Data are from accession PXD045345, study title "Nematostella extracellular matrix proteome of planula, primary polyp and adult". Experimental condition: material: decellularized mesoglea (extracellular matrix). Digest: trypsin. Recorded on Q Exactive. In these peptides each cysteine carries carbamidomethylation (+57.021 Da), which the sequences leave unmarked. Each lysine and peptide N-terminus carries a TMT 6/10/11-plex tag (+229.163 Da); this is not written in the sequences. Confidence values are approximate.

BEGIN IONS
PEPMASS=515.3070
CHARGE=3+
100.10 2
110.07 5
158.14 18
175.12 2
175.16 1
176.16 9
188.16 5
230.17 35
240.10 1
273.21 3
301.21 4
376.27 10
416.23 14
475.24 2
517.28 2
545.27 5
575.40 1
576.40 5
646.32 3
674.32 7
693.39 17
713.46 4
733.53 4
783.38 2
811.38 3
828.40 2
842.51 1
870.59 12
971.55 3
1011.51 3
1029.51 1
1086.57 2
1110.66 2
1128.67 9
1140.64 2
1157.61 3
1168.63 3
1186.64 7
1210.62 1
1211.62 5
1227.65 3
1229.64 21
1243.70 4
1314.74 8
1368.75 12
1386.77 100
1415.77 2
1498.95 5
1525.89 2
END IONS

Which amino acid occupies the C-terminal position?
Lysine (K)

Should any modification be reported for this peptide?
Modifications to report: none.

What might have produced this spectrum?
ADEEHKK
How sure: almost certain
Alternative assignments: none close

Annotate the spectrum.
H immonium 110.07 | whole tag 230.17 | a1 273.21 | b1 301.21 | y1 376.27 | b2 416.23 | a3 517.28 | b3 545.27 | a4 646.32 | b4 674.32 | y2 733.53 | a5 783.38 | b5 811.38 | y3 870.59 | y5-H2O 1110.66 | y5 1128.67 | a6 1140.64 | b6 1168.63 | y6 1243.70

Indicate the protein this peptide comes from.
Uncharacterized protein (NEMVEDRAFT_v1g93924, A7RUG0), residues 200 to 206 (not unique: other genes encoding it, 1).